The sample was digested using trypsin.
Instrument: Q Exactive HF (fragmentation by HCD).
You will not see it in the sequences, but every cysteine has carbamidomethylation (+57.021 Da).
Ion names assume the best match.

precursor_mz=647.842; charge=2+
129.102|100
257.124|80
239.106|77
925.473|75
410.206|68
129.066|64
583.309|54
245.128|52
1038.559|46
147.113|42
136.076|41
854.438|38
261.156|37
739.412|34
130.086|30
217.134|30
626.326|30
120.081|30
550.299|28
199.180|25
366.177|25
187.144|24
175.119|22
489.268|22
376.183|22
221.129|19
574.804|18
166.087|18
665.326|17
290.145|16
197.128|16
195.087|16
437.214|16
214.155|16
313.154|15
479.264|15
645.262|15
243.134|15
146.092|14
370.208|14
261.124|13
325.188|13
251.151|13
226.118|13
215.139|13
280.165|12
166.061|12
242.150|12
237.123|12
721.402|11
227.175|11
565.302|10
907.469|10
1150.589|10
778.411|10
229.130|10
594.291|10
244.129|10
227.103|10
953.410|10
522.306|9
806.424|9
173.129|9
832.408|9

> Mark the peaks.
147.11 is y_1 +K | 261.16 is y_2 +N | 376.18 is y_3 +D | 489.27 is y_4 +L | 626.33 is y_5 +H | 739.41 is y_6 +L | 854.44 is y_7 +D | 925.47 is y_8 +A | 1038.56 is y_9 +L | 129.07 is b_2 +GA | 257.12 is b_3 +Q | 370.21 is b_4 +L | 129.10 is y_1-H2O | 130.09 is y_1-NH3 | 244.13 is y_2-NH3 | 721.40 is y_6-H2O | 907.47 is y_8-H2O | 574.80 is y_10-H2O++ | 229.13 is a_3 | 366.18 is internal DLH | 437.21 is internal ADLH | 479.26 is internal DLHL

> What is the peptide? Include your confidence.
GAQLADLHLDNK
Confidence: 99%